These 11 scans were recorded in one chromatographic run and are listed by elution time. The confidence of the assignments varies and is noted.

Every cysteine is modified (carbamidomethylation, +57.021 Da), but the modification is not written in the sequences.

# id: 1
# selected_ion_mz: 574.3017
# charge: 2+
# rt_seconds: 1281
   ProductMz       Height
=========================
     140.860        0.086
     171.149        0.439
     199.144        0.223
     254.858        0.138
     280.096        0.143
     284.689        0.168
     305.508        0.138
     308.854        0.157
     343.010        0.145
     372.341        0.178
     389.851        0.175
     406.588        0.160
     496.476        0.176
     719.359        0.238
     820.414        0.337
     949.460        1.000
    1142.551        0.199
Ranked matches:
1. VVETQSSLER: favoured
Assigned peaks: 949.460 = y(8), 171.149 = a(2), 820.414 = y(7), 719.359 = y(6), 199.144 = b(2)

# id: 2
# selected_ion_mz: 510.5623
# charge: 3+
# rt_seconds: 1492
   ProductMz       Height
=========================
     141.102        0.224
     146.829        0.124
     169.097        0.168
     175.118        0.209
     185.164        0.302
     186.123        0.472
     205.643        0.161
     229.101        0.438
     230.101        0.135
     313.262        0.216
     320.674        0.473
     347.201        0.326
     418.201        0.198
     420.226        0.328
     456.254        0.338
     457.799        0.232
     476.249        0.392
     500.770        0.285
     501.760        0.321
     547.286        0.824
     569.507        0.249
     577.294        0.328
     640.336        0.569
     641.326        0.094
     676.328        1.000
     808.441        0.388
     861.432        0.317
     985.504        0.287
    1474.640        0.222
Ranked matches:
1. FKGCETMEAETAR: probable
Modifications: only the fixed ones
Explained intensity: 29%
Species: Arabidopsis thaliana
Stretches of unproven order: F1-M7, T11-A12
Assigned peaks: 676.328 = y(6), 547.286 = y(5), 476.249 = y(4), 347.201 = y(3), 175.118 = y(1)

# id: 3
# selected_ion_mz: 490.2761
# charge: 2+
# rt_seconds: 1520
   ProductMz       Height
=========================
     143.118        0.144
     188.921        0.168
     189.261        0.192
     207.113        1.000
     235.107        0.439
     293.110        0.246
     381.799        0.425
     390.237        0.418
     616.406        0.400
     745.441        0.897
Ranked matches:
1. AYEILKDK: favoured
Assigned peaks: 207.113 = a(2), 745.441 = y(6), 235.107 = b(2), 390.237 = y(3), 616.406 = y(5)

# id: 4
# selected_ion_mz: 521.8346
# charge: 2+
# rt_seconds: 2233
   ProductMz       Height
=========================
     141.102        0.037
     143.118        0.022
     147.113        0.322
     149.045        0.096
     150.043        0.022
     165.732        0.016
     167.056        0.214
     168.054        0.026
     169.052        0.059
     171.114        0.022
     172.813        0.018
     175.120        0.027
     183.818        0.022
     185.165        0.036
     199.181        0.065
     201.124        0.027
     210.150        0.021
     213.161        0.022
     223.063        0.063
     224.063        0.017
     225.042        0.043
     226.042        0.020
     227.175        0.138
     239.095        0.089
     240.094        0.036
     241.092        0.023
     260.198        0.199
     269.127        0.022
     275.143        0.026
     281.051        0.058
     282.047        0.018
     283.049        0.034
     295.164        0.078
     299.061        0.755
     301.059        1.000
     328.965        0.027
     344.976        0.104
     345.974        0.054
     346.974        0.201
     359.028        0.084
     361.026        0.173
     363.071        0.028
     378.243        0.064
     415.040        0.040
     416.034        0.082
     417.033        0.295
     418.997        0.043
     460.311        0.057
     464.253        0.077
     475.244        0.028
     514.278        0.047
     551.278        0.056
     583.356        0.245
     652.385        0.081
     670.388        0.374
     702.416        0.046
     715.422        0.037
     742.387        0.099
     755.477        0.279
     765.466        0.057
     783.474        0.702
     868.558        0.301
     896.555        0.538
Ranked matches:
1. VLRVDSILK: favoured
Assigned peaks: 783.474 = b(7), 896.555 = b(8), 670.388 = b(6), 147.113 = y(1), 868.558 = a(8), 755.477 = a(7), 583.356 = b(5), 260.198 = y(2), 652.385 = b(6)-H2O, 460.311 = y(4), 765.466 = b(7)-H2O, 185.165 = a(2), 213.161 = b(2)

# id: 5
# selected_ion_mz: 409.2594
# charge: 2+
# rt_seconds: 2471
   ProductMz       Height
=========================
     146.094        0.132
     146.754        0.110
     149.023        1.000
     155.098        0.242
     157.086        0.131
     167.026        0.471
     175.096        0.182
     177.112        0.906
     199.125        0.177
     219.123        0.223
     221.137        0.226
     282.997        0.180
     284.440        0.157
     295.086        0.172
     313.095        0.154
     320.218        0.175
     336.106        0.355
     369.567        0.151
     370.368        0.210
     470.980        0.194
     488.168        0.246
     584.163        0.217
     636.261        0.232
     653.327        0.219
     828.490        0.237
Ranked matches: unidentified

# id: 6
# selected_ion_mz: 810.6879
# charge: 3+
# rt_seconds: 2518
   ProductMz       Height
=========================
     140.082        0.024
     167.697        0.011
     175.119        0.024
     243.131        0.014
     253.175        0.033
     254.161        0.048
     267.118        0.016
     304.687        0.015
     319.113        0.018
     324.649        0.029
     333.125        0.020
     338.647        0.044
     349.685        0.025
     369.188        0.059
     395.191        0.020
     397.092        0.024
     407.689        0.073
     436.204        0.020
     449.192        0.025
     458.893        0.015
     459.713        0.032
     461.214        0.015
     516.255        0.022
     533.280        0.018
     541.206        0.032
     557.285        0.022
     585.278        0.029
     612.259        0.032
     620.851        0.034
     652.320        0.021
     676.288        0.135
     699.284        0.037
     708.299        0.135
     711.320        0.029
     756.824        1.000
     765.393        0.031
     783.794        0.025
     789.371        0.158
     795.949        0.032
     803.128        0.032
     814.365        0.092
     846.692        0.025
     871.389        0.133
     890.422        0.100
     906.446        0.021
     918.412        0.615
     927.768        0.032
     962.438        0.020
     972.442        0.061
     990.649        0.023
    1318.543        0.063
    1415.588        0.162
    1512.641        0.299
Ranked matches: not identified

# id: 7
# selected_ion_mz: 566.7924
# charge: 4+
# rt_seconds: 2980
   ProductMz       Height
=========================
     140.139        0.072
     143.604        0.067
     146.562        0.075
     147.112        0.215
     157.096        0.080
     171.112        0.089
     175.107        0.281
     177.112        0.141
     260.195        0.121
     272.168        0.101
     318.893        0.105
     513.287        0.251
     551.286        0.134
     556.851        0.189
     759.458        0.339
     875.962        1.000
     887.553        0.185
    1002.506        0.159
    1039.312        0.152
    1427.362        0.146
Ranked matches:
1. TTSSHPTYEEMIKDAIVTLK: probable
Modifications: none
Explained intensity: 55%
Stretches of unproven order: T1-H5, P6-I12, D14-T18
Assigned peaks: 875.962 = y(15)++, 759.458 = y(7), 175.107 = a(2), 147.112 = y(1), 887.553 = y(8), 260.195 = y(2)

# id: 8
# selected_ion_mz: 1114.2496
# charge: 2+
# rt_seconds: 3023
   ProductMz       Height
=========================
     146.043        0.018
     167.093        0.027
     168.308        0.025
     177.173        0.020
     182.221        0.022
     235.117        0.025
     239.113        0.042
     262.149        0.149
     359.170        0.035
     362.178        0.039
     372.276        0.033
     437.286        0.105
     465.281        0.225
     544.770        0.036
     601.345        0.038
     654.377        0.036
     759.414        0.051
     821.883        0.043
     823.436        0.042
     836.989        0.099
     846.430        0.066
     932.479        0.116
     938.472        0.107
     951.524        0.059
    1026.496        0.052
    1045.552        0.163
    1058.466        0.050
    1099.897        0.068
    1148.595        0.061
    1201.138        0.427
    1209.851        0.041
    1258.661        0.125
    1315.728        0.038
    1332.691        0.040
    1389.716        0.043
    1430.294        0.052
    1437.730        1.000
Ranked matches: no reliable match

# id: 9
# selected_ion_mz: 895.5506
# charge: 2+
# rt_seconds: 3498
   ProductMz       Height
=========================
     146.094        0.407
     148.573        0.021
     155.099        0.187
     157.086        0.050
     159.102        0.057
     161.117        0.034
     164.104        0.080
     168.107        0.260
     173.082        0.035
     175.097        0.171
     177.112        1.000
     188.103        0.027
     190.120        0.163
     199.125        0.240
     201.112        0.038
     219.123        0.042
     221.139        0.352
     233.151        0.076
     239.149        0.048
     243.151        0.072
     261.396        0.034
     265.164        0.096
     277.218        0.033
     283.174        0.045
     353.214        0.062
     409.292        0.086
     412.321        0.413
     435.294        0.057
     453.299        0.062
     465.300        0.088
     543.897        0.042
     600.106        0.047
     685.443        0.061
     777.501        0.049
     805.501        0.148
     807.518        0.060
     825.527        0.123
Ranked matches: none found

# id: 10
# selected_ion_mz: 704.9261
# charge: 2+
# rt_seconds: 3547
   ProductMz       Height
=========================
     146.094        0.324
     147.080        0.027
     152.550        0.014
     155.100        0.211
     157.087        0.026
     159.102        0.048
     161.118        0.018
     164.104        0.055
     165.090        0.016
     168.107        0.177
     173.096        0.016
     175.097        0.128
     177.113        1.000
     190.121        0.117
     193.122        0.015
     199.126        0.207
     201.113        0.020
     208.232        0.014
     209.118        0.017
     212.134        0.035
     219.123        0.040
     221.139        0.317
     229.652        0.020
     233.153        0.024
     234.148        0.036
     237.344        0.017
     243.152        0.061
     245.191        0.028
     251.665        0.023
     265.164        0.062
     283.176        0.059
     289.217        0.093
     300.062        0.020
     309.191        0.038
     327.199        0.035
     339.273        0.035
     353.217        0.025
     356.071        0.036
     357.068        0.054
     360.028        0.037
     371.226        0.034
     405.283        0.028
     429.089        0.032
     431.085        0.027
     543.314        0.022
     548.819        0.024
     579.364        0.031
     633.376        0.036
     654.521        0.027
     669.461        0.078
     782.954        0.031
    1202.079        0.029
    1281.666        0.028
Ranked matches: unknown

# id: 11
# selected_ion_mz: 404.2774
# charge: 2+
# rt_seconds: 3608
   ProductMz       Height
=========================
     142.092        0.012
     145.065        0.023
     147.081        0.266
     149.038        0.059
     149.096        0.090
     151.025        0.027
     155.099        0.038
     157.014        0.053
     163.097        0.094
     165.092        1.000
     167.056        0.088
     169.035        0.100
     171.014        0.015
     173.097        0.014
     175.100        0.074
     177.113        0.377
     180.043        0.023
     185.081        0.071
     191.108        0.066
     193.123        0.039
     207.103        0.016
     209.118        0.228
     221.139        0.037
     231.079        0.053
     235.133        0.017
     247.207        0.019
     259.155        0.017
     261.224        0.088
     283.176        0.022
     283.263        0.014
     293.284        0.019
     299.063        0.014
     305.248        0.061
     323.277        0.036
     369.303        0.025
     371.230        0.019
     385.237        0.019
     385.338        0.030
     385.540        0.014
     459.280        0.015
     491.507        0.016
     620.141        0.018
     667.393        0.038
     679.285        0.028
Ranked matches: not identified

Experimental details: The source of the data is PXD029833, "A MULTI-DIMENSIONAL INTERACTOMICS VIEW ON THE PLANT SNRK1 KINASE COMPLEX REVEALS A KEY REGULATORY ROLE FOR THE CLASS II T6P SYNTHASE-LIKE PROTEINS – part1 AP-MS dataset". The sample originates from Arabidopsis thaliana. Cleaved with trypsin.